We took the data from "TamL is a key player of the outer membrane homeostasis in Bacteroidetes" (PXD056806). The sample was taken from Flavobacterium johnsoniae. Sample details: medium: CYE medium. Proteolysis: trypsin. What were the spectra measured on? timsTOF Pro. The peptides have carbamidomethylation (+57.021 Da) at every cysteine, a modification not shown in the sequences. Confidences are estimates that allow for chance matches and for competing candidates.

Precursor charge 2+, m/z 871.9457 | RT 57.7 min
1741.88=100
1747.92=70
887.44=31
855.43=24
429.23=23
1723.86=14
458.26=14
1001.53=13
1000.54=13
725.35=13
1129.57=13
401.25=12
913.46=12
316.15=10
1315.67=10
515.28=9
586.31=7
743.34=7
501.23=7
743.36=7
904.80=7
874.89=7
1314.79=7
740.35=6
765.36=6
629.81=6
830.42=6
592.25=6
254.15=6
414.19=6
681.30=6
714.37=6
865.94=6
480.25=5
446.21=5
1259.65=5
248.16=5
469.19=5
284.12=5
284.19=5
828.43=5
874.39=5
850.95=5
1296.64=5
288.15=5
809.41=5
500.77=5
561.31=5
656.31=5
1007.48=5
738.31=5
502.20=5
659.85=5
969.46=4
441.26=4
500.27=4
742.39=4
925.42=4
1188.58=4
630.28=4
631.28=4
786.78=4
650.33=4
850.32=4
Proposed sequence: LSDIGGAELGPENLETK (90%)
Modified residues: none
Error: +2.0 ppm
Intensity explained: 28%
Bond coverage: 7 of 16
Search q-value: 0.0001
Species: Flavobacterium johnsoniae
Order not fixed by the main ion series: L1-D3, G5-A7, P11-E15, T16-K17
Fragment annotation:
887.44: y8
429.23: b4
1001.53: y9 isotope
1000.54: y9
725.35: b8-H2O
1129.57: y10
913.46: b10
316.15: b3
586.31: y5-H2O
743.36: b8
830.42: y7
714.37: y14^2
248.16: y2
284.12: GPE internal
1296.64: y13-H2O
288.15: a3
500.77: y9^2